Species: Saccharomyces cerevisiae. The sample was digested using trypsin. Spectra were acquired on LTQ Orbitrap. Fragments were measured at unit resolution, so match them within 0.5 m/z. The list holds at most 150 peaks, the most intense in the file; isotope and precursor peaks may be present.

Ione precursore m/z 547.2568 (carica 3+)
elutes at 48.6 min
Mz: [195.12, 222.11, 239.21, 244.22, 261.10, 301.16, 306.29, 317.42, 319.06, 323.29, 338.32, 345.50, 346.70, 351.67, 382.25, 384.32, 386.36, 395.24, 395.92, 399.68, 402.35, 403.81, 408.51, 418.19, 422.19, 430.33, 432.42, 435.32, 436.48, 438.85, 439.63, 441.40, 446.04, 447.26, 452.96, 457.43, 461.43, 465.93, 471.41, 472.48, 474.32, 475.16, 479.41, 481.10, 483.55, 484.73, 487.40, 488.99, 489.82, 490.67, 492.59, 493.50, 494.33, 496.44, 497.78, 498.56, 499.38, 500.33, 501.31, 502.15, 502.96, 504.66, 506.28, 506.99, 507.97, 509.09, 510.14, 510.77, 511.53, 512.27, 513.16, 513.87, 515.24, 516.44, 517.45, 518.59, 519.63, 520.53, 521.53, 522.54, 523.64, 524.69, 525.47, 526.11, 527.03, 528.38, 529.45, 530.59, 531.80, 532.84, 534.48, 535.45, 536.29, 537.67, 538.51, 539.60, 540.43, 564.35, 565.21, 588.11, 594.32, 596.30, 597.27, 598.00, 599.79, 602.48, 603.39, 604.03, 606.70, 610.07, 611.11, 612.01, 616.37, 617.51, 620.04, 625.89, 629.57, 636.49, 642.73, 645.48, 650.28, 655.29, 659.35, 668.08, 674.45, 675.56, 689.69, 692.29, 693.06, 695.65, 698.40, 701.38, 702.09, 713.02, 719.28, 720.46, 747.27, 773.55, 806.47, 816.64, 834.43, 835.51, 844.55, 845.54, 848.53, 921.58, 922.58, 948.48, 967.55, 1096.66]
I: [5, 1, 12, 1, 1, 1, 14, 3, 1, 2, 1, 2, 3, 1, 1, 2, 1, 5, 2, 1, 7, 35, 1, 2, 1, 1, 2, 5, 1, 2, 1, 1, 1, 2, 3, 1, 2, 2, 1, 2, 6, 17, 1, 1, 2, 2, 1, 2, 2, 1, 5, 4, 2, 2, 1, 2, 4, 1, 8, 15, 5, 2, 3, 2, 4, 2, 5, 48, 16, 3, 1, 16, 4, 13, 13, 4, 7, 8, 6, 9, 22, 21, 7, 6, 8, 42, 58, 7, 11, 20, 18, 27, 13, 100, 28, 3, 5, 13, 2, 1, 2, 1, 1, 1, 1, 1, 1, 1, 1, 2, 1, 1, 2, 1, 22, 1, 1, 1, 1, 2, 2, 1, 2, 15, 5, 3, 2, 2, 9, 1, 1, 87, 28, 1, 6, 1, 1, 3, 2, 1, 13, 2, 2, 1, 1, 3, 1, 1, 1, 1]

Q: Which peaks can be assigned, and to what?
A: 537.67 [y9-H2O++ or y9-NH3++] | 701.38 [y11++] | 510.77 [y8++] | 403.81 [y6++] | 620.04 [y10++] | 475.16 [b8++] | 513.87 [y12+++] | 668.08 [b11++] | 306.29 [y2] | 834.43 [b7] | 564.35 [y4] | 239.21 [b2] | 402.35 [b3] | 719.28 [b6] | 674.45 [y5-H2O] | 435.32 [y3] | 921.58 [y7] | 835.51 [b7 isotope] | 806.47 [y6] | 565.21 [y4 isotope] | 436.48 [y3 isotope] | 922.58 [y7 isotope] | 720.46 [b6 isotope]

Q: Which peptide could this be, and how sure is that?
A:
- THYFAVDNKEEMR [0.99]